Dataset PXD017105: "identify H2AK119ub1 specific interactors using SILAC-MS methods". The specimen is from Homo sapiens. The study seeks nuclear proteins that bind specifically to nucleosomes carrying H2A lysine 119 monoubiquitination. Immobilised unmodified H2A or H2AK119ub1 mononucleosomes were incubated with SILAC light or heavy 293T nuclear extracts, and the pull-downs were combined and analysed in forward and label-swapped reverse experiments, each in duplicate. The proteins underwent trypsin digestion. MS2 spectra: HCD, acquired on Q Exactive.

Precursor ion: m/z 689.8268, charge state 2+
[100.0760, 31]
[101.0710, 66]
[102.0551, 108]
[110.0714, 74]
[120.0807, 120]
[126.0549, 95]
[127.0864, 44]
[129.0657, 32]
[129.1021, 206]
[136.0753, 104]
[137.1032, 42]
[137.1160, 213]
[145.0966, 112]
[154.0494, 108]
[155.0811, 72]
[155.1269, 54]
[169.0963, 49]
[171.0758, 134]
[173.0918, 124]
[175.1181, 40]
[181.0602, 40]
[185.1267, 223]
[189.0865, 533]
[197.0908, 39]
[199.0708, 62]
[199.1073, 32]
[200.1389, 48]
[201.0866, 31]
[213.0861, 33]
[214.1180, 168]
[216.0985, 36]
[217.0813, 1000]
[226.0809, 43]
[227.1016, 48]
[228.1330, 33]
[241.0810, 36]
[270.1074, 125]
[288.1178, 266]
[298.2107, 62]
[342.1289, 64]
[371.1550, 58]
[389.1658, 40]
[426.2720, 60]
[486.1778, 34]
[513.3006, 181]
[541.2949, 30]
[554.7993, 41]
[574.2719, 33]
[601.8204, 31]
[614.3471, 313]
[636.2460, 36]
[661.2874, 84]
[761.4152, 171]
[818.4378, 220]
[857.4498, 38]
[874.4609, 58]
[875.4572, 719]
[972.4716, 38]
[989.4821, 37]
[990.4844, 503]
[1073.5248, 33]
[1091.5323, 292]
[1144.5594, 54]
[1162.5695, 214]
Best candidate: SEATDGGFTSQIR(+10), almost certain
Formula: C50[13C]6H89N13[15N]4O23
Theoretical neutral mass: 1377.6400 Da
Intensity explained: 73%
Cleavages seen: 11 of 12
From protein: ATPase family AAA domain-containing protein 5 (ATAD5, Q96QE3)
Organism: Homo sapiens
Measured neutral mass: 1377.639 Da
Order not fixed by the main ion series: S1-E2
Peak annotations: 101.0710 Q immonium, 102.0551 E immonium, 120.0807 F immonium, 145.0966 internal AT-CO, 155.0811 internal AT-H2O, 173.0918 internal AT, 185.1267 y1, 189.0865 a2, 199.0708 b2-H2O, 201.0866 internal EA, 216.0985 internal SQ, 217.0813 b2, 270.1074 b3-H2O, 288.1178 b3, 298.2107 y2, 371.1550 b4-H2O, 389.1658 b4, 426.2720 y3, 486.1778 b5-H2O, 513.3006 y4, 614.3471 y5, 761.4152 y6, 818.4378 y7, 857.4498 y8-H2O, 875.4572 y8, 972.4716 y9-H2O, 990.4844 y9, 1073.5248 y10-H2O, 1091.5323 y10, 1144.5594 y11-H2O, 1162.5695 y11